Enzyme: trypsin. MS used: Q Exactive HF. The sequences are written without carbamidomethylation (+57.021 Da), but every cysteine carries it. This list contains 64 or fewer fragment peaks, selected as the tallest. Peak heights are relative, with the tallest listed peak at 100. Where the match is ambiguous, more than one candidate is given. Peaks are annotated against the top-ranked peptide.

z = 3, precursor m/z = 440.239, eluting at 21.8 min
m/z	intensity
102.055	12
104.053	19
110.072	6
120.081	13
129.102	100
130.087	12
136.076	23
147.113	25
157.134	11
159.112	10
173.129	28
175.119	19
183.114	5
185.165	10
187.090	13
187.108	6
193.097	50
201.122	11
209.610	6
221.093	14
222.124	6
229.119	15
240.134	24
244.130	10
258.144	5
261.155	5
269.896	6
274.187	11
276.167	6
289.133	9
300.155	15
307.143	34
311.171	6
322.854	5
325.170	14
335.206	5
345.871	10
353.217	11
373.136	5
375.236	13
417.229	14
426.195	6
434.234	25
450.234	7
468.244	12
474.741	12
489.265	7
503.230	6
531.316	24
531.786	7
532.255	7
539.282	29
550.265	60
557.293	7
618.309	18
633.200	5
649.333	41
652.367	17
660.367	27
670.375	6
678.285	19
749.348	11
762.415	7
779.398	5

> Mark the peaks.
a1: 102.055
y1-18: 129.102
y1-17: 130.087
y1: 147.113
y3-17(2+): 209.610
b2-18: 240.134
b2: 258.144
y2-18: 289.133
internal-LDA: 300.155
y2: 307.143
y5(2+): 325.170
b3-18: 353.217
y7(2+): 417.229
p-18(3+): 434.234
b4-18: 468.244
y8(2+): 474.741
internal-VDKC: 503.230
y4-18: 532.255
b5-18: 539.282
y4: 550.265
b5: 557.293
y5: 649.333
b6-18: 652.367
b6: 670.375
y6: 762.415

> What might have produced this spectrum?
EKLDALVDKCK 0.99